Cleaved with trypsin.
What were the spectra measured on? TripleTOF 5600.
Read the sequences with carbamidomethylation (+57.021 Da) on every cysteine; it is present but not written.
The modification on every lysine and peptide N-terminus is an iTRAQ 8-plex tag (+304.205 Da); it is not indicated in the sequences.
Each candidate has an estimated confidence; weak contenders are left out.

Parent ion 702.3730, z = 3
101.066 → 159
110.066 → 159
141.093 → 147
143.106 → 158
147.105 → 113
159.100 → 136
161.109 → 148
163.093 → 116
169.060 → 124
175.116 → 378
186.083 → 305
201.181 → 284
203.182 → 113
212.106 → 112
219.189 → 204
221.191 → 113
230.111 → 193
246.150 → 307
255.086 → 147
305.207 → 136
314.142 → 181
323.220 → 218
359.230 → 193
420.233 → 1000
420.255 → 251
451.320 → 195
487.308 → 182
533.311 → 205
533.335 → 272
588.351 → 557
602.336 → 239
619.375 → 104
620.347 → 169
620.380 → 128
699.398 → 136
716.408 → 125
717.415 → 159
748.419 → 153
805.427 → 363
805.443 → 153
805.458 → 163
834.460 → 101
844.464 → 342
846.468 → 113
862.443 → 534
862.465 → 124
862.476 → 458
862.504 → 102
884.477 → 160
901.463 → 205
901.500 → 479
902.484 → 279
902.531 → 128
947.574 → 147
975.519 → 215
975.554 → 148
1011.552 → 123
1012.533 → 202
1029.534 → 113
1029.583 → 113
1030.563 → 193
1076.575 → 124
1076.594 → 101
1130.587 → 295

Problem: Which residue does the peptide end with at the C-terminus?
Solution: Arginine (R).

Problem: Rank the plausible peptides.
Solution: DISQGGLTQGQQTQIAR
Probability: 99%

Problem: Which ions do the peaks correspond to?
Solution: 175.116 [y1], 487.308 [y4], 588.351 [y5], 716.408 [y6], 844.464 [y7], 901.500 [y8], 1029.534 [y9], 1130.587 [y10], 420.233 [b1], 620.347 [b3], 748.419 [b4], 805.443 [b5], 862.465 [b6], 975.554 [b7], 1076.594 [b8], 1011.552 [y9-H2O], 1012.533 [y9-NH3], 834.460 [y16-H2O++], 602.336 [b3-H2O]